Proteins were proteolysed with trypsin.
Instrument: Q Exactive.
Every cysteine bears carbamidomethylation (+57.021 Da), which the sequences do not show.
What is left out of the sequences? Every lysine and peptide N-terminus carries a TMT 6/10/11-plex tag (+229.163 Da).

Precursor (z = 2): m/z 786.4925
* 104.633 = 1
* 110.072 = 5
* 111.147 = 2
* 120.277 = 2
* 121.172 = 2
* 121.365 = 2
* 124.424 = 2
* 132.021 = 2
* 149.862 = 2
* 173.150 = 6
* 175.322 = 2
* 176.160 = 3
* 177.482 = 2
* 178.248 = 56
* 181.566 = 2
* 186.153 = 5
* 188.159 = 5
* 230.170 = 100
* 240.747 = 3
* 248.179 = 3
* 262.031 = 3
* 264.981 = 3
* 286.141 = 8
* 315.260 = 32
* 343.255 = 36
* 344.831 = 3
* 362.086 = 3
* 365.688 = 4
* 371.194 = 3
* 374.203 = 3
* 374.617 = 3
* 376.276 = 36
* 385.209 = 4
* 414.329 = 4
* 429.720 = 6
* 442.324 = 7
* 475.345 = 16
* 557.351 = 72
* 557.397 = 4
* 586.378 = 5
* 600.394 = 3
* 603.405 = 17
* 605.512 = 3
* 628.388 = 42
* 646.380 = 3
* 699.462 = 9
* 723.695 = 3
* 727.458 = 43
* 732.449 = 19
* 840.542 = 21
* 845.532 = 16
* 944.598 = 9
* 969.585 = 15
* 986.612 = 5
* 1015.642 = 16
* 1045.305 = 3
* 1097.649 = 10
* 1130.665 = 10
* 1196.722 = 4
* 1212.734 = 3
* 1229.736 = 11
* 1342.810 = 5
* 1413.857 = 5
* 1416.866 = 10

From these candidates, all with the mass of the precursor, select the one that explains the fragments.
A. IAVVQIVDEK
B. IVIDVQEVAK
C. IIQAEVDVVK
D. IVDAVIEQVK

Which one? D, IVDAVIEQVK.

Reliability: high
Peak identities:
230.170,intact tag
557.351,b3
727.458,b5
628.388,b4
376.276,y1
343.255,b1
315.260,a1
840.542,b6
732.449,y4
603.405,y3
845.532,y5
475.345,y2
1015.642,y7
969.585,b7
1229.736,y9
1130.665,y8
1097.649,b8
699.462,a5
944.598,y6
286.141,int. VDA
442.324,b2
586.378,y3-NH3
385.209,int. VDAV
414.329,a2
1196.722,b9
600.394,a4
371.194,int. IEQ